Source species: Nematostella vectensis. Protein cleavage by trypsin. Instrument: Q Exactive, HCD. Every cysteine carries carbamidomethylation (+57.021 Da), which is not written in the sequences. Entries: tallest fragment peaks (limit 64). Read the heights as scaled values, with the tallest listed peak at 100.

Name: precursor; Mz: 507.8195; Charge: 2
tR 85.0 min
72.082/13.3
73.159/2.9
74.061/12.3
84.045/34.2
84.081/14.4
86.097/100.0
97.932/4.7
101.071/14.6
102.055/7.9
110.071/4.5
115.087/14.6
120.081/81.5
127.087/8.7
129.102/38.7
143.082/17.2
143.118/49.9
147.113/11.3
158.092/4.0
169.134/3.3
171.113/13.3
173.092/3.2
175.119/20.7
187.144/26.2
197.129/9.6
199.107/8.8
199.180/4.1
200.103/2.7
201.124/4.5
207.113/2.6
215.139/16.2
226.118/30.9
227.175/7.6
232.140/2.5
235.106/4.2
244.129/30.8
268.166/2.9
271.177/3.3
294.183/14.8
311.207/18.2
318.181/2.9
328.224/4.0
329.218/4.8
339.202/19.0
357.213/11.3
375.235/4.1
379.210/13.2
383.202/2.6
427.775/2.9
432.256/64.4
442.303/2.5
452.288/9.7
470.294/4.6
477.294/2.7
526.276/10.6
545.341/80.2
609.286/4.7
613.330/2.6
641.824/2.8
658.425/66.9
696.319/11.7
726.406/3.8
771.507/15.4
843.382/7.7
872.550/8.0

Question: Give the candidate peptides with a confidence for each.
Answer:
1. AATLLIGSLR (0.99)

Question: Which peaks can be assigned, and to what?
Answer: 175.119 -> y1, 375.235 -> y3, 432.256 -> y4, 545.341 -> y5, 658.425 -> y6, 771.507 -> y7, 872.550 -> y8, 143.082 -> b2, 244.129 -> b3, 357.213 -> b4, 470.294 -> b5, 158.092 -> y1-17, 271.177 -> y2-17, 427.775 -> y8-18(2+), 226.118 -> b3-18, 339.202 -> b4-18, 452.288 -> b5-18, 115.087 -> a2, 329.218 -> a4, 442.303 -> a5, 143.118 -> int(IG-28), 171.113 -> int(IG), 173.092 -> int(AT), 187.144 -> int(TL-28), 197.129 -> int(TL-18), 199.180 -> int(LL-28), 201.124 -> int(SL), 215.139 -> int(TL), 227.175 -> int(LL), 328.224 -> int(TLL), 74.061 -> immonium T, 86.097 -> immonium L/I

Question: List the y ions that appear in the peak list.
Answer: y1, y3, y4, y5, y6, y7 and y8.

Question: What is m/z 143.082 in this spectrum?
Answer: Ion b2 is the peak at m/z 143.082: the first 2 residues (AA), charge 1+.